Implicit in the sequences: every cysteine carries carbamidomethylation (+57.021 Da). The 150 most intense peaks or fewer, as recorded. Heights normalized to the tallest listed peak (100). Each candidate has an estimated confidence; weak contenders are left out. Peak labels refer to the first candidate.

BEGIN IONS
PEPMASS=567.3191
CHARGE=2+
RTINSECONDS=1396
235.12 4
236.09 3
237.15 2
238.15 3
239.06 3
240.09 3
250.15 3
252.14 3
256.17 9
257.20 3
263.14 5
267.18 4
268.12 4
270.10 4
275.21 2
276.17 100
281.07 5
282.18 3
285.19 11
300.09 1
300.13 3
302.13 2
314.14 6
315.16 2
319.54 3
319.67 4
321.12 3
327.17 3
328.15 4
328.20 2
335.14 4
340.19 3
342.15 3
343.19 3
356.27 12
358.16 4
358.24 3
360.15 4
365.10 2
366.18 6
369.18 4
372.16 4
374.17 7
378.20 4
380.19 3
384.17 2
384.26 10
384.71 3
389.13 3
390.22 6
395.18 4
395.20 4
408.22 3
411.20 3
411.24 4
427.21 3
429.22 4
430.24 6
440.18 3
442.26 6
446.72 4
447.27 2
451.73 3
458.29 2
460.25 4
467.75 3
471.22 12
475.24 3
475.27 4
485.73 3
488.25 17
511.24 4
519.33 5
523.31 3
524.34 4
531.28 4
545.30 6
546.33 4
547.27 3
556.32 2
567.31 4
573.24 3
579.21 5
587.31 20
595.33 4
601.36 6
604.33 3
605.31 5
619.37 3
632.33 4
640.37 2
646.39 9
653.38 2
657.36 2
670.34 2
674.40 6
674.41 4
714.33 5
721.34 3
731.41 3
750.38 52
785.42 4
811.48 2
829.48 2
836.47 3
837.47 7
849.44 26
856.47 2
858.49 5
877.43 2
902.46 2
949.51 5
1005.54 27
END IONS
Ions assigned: 276.17 (y(2) +TR), 488.25 (y(4) +PD), 587.31 (y(5) +V), 750.38 (y(6) +Y), 849.44 (y(7) +V), 1005.54 (y(9) +GV), 285.19 (b(3) +KGV), 384.26 (b(4) +V), 646.39 (b(6) +YV), 374.17 (y(3)-NH3), 471.22 (y(4)-NH3), 267.18 (b(3)-H2O), 257.20 (a(3)), 356.27 (a(4)), 256.17 (int(GVV)), 263.14 (int(VY)), 314.14 (int(PDT))
Matches:
#1 KGVVYVPDTR [99%]
Elemental formula: C51H84N14O15 | Share of listed intensity explained: 50% | Bonds covered: 6 of 9 | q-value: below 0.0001 | Precursor neutral mass: 1132.624 Da | Stretches of unproven order: G2-V3, P7-D8, T9-R10

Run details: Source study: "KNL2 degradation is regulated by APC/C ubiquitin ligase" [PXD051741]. The sample under study is from Arabidopsis thaliana. Recorded for this sample: extract: IgG bead affinity purification, in-gel tryptic digest. Proteins were subjected to digestion with trypsin. The spectra were recorded on maXis.